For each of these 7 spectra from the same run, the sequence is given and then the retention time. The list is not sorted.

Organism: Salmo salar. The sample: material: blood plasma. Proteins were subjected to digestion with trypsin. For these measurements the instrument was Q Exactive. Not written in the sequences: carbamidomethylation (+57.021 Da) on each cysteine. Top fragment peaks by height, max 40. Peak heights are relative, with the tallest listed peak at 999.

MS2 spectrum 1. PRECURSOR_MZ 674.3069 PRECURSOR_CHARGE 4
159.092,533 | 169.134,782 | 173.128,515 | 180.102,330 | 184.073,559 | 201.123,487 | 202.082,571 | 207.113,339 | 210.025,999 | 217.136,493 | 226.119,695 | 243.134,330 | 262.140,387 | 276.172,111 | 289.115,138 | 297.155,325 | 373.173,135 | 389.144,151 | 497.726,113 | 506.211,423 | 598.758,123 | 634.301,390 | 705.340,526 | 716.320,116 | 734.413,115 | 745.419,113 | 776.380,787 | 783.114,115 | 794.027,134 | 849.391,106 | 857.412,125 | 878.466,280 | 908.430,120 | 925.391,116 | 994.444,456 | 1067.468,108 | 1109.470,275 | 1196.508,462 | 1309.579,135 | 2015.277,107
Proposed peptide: ISNSWDMFKEFLSDSMAAKDEDK
Confidence in the match: 99%
Other contenders: n/a
Ions assigned: imm. W (159.09), a2 (173.13), internal SN-H2O (184.07), b2 (201.12), internal SN (202.08), y2 (262.14), internal FK (276.17), internal SNS (289.12), b3-H2O (297.16), y3-H2O (373.17), internal SWD (389.14), y9(2+) (497.73), y4 (506.21), y11(2+) (598.76), y5 (634.30), y6 (705.34), y7 (776.38), y20(3+) (794.03), y15(2+) (857.41), y9 (994.44), y10 (1109.47), y11 (1196.51), y12 (1309.58)
Eluted at 118.3 min

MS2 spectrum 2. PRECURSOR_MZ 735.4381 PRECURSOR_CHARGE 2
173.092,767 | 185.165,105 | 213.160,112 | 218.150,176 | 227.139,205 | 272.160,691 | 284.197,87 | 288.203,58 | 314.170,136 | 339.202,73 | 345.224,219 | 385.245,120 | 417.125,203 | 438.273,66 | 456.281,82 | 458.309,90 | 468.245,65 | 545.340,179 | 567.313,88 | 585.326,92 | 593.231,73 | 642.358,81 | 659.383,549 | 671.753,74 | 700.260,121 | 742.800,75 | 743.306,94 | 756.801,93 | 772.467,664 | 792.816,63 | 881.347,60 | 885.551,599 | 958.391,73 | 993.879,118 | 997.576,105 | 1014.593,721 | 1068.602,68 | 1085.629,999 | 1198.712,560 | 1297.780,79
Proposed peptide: TAVLAELLNSLGLR
Confidence in the match: 99%
Other contenders: n/a
Ions assigned: b2 (173.09), internal VL-CO (185.17), internal VL (213.16), b3 (272.16), internal AVL (284.20), y2 (288.20), internal LAE (314.17), y3 (345.22), b4 (385.25), b5-H2O (438.27), b5 (456.28), y4 (458.31), y5 (545.34), b6-H2O (567.31), b6 (585.33), y6-NH3 (642.36), y6 (659.38), y7 (772.47), y8 (885.55), y9-NH3 (997.58), y9 (1014.59), y10-NH3 (1068.60), y10 (1085.63), y11 (1198.71), y12 (1297.78)
Eluted at 147.0 min

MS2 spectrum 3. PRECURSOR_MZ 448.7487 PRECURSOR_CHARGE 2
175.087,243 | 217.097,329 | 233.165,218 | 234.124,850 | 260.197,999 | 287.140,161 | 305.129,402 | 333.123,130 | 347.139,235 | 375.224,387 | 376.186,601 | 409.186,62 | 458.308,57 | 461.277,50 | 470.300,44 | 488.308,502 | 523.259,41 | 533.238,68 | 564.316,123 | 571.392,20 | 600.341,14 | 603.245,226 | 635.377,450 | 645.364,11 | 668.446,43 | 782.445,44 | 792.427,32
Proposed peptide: NFFLDLK
Confidence in the match: 99%
Other contenders: n/a
Ions assigned: a2 (234.12), y2 (260.20), y3 (375.22), internal FLD (376.19), b3 (409.19), y4-H2O (470.30), y4 (488.31), internal FFLD (523.26), y5 (635.38), y6 (782.45)
Eluted at 92.3 min

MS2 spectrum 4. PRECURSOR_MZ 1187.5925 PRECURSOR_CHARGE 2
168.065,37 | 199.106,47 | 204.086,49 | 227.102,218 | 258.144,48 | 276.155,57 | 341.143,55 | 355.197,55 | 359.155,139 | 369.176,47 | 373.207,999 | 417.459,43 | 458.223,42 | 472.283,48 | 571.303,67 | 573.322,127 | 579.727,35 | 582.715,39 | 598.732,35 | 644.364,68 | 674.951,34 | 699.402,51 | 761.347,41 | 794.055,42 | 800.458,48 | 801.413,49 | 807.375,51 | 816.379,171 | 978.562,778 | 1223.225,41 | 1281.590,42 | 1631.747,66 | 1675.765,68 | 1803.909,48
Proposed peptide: VSAEALKTEELCGNEVATVPEK
Confidence in the match: 99%
Other contenders: n/a
Ions assigned: internal PE-CO (199.11), internal PE (227.10), b3 (258.14), y2 (276.16), y3-H2O (355.20), internal SAEA (359.16), b4-H2O (369.18), y3 (373.21), b5 (458.22), y4 (472.28), b6 (571.30), y5 (573.32), y6 (644.36), b7 (699.40), b8 (800.46), b15-H2O(2+) (807.38), b15(2+) (816.38), b15 (1631.75), y15 (1675.77), y16 (1803.91)
Eluted at 63.6 min

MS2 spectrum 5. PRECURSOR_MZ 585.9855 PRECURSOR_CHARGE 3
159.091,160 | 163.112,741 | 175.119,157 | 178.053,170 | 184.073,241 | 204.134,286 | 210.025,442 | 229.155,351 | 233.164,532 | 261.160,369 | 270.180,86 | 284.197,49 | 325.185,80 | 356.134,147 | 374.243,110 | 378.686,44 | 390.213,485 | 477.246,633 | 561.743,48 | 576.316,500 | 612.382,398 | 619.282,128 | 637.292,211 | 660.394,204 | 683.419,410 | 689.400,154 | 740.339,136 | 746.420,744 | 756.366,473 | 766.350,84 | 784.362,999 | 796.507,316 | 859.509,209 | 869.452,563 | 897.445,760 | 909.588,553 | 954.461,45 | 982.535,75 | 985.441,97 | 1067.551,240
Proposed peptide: YRDTTFLLGIVSWGK
Confidence in the match: 99%
Other contenders: n/a
Ions assigned: imm. W (159.09), y2 (204.13), internal FL-CO (233.16), internal FL (261.16), internal GIV (270.18), internal LLG (284.20), internal FLL (374.24), y3 (390.21), y4 (477.25), y5 (576.32), b5-H2O (619.28), b5 (637.29), y6 (689.40), y7 (746.42), a6 (756.37), b6-H2O (766.35), b6 (784.36), y8 (859.51), a7 (869.45), b7 (897.45), b9 (1067.55)
Eluted at 112.5 min

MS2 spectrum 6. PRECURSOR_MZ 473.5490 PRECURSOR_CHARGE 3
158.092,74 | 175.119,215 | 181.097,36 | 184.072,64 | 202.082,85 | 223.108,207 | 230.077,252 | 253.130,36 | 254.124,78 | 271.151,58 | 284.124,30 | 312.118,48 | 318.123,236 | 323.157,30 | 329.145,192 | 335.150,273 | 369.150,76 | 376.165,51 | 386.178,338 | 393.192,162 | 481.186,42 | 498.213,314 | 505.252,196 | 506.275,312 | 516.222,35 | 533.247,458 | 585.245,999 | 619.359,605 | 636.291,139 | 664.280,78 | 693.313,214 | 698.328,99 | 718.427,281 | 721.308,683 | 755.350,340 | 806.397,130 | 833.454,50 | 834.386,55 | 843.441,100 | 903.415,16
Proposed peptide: NRDFMGLSYCR
Confidence in the match: 99%
Other contenders: n/a
Ions assigned: y1-NH3 (158.09), y1 (175.12), b2-NH3 (254.12), b2 (271.15), y4-H2O(2+) (284.12), y2-NH3 (318.12), y2 (335.15), b3-NH3 (369.15), b3 (386.18), y3-NH3 (481.19), y3 (498.21), a4 (505.25), b4-NH3 (516.22), b4 (533.25), y4 (585.25), a5 (636.29), b5 (664.28), a6 (693.31), y5 (698.33), b6 (721.31), y6 (755.35), a7 (806.40), b7 (834.39), b8-H2O (903.42)
Another precursor seems to contribute: NDVLISMR, 2+, precursor 474.25. Ions: b2 (230.08), b3 (329.15), y3 (393.19), y4 (506.28), y5 (619.36), y6 (718.43), y7 (833.45)
Eluted at 58.1 min

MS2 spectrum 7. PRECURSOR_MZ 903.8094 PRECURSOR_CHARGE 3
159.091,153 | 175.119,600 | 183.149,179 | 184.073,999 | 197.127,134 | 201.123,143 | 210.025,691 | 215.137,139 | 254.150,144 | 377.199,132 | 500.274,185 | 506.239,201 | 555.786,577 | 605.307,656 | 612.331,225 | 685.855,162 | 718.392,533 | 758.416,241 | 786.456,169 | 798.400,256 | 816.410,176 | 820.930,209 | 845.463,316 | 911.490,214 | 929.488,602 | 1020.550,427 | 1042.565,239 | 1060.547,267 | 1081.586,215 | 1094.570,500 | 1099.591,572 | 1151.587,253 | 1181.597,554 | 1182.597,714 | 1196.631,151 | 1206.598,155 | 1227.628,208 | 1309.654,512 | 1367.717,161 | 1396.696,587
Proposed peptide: LPGTSTSATLIGLTSGASYNVIVEAMR
Confidence in the match: 99%
Other contenders: n/a
Ions assigned: y1 (175.12), a2 (183.15), internal TL-H2O (197.13), internal TL (215.14), y3 (377.20), y4 (506.24), y5 (605.31), y6 (718.39), b9-H2O (798.40), b9 (816.41), b10-H2O (911.49), b10 (929.49), b12-H2O (1081.59), y9 (1094.57), b12 (1099.59), y10 (1181.60), y10+i (1182.60), y12 (1309.65), y13 (1396.70)
Eluted at 135.3 min